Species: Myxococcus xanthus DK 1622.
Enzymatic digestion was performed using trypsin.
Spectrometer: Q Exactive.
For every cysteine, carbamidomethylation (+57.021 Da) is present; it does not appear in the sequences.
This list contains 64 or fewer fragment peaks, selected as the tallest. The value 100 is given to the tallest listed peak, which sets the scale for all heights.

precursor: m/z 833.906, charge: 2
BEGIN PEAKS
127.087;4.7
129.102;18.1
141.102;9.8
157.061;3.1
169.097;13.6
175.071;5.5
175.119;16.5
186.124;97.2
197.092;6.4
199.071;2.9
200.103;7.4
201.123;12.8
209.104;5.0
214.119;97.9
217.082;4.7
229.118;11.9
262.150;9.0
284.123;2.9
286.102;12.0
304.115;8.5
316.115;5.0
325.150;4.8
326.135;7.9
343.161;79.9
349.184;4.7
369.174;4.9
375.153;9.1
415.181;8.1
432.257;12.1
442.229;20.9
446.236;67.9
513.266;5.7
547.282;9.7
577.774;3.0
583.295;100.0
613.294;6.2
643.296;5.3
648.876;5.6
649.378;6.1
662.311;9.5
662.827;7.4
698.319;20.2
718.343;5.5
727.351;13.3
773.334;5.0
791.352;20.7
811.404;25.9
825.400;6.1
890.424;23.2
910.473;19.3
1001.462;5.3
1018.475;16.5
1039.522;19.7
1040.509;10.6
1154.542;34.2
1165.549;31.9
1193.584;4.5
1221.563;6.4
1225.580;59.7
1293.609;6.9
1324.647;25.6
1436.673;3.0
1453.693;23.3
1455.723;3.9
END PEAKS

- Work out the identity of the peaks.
  175.119 y1 +R, 262.150 y2 +S, 349.184 y3 +S, 446.236 y4 +P, 583.295 y5 +H, 698.319 y6 +D, 811.404 y7 +L, 910.473 y8 +V, 1039.522 y9 +E, 1154.542 y10 +D, 577.774 y10 2+, 1225.580 y11 +A, 613.294 y11 2+, 1324.647 y12 +V, 662.827 y12 2+, 1453.693 y13 +E, 727.351 y13 2+, 214.119 b2 +NV, 343.161 b3 +E, 442.229 b4 +V, 513.266 b5 +A, 1221.563 b11, 1436.673 y13-NH3, 718.343 y13-H2O 2+, 197.092 b2-NH3, 325.150 b3-H2O, 326.135 b3-NH3, 186.124 a2, 1193.584 a11, 201.123 internal-VE-CO, 229.118 internal-VE, 316.115 internal-ADE, 415.181 internal-EVAD

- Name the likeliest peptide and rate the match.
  {"NVEVADEVLDHPSSR": "almost certain, 99%"}
Likely co-fragmented peptide: SSEAQFQVEDDGISR (2+, m/z 834.38): 175.071 b2, 304.115 b3, 375.153 b4, 432.257 y4, 547.282 y5, 662.311 y6, 791.352 y7, 890.424 y8, 1018.475 y9, 1165.549 y10, 1293.609 y11